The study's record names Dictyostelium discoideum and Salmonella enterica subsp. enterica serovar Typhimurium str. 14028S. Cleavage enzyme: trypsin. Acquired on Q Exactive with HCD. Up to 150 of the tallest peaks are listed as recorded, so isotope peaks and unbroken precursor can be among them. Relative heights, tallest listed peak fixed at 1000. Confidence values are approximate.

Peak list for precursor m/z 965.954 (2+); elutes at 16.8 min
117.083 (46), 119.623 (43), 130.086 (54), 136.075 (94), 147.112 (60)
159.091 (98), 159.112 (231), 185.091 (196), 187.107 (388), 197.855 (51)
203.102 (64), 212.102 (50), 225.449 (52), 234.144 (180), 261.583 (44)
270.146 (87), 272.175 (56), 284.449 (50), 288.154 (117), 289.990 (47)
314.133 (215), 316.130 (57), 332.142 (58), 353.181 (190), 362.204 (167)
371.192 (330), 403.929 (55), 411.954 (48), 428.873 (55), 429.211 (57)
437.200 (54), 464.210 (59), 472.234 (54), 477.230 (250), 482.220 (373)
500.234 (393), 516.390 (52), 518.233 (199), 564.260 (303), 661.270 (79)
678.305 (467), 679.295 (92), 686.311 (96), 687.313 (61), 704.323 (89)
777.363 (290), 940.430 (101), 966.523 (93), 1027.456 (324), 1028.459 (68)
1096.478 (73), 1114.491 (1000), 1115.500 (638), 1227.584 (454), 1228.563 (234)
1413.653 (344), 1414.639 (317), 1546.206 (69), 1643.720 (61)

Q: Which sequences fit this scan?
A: SVTTEWISSYVNSDQSK, very high

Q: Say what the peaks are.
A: 147.112 y1, 234.144 y2, 362.204 y3, 477.230 y4, 564.260 y5, 678.305 y6, 777.363 y7, 940.430 y8, 1027.456 y9, 1114.491 y10, 1227.584 y11, 1413.653 y12, 1643.720 y14, 187.107 b2, 288.154 b3, 704.323 b6, 130.086 y1-NH3, 661.270 y6-NH3, 1096.478 y10-H2O, 270.146 b3-H2O, 371.192 b4-H2O, 500.234 b5-H2O, 686.311 b6-H2O, 159.112 a2, 185.091 int. TT-H2O, 203.102 int. TT, 314.133 int. TTE-H2O, 316.130 int. EW, 332.142 int. TTE, 429.211 int. EWI, 437.200 int. SSYV, 464.210 int. SYVN, 136.075 immonium Y, 159.091 immonium W, 687.313 b6-H2O M+1, 1028.459 y9 M+1, 1115.500 y10 M+1

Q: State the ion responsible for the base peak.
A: That's y10 at m/z 1114.491, in other words the last 10 residues (SSYVNSDQSK), charge 1+.

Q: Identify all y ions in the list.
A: y1, y2, y3, y4, y5, y6, y7, y8, y9, y10, y11, y12 and y14.